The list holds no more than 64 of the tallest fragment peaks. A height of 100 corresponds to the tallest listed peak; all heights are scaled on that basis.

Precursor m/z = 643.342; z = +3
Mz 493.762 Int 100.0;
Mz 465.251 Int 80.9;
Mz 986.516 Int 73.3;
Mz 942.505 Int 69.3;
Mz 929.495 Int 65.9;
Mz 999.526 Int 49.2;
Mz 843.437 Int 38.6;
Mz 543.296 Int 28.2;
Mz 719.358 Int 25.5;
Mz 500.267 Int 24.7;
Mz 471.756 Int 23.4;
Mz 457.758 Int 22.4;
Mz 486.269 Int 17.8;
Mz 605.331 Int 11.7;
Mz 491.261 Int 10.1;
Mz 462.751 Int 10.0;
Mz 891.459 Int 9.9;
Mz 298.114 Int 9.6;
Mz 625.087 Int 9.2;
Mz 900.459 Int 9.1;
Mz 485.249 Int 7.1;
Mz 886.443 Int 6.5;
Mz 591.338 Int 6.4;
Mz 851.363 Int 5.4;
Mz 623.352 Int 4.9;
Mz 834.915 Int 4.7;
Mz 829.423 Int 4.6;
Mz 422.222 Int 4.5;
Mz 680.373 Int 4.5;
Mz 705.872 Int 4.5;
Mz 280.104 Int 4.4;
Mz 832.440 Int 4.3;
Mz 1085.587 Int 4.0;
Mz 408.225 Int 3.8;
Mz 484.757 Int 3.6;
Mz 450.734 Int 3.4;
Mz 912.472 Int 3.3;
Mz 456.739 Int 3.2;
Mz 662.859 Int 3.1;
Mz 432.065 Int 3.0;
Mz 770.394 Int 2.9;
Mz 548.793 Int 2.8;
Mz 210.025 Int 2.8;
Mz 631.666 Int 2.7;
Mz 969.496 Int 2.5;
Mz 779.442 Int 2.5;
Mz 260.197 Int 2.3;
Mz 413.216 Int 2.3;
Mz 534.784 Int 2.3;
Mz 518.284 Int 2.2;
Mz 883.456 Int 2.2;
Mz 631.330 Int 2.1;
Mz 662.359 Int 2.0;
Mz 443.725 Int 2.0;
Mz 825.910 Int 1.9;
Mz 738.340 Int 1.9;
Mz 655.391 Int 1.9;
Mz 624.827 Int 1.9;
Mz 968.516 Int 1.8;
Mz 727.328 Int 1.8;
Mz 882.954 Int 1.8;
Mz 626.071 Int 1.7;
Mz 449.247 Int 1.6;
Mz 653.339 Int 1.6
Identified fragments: 260.20 is y2, 518.28 is y4, 719.36 is y6, 832.44 is y7, 929.50 is y8, 465.25 is y8 2+, 986.52 is y9, 493.76 is y9 2+, 1085.59 is y10, 543.30 is y10 2+, 624.83 is y11 2+, 653.34 is y12 2+, 623.35 is b6, 680.37 is b7, 843.44 is b8, 422.22 is b8 2+, 942.51 is b9, 471.76 is b9 2+, 999.53 is b10, 500.27 is b10 2+, 548.79 is b11 2+, 605.33 is b12 2+, 662.36 is b13 2+, 705.87 is b14 2+, 770.39 is b15 2+, 834.92 is b16 2+, 891.46 is b17 2+, 912.47 is y8-NH3, 456.74 is y8-NH3 2+, 969.50 is y9-NH3, 484.76 is y9-H2O 2+, 485.25 is y9-NH3 2+, 534.78 is y10-NH3 2+, 413.22 is b8-H2O 2+, 462.75 is b9-H2O 2+, 491.26 is b10-H2O 2+, 825.91 is b16-H2O 2+, 662.86 is b13 2+ iso1
Possible identities:
- ATSHLLGYVGPINSEELK: 0.99
PTMs: none | Theoretical neutral mass: 1927.0051 Da | Order not fixed by the main ion series: A1-L6

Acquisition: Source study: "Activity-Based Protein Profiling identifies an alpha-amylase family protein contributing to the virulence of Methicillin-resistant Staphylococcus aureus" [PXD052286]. Derived from Staphylococcus aureus. Recorded for this sample: strain: USA300 JE2; material: cells; medium: tryptic soy agar with 100 mM MgCl2; time: 24 h growth; extract: streptavidin enrichment of probe-labelled proteins. The protein sample was treated with trypsin for digestion. Spectra were acquired by CID fragmentation; the instrument was LTQ Orbitrap.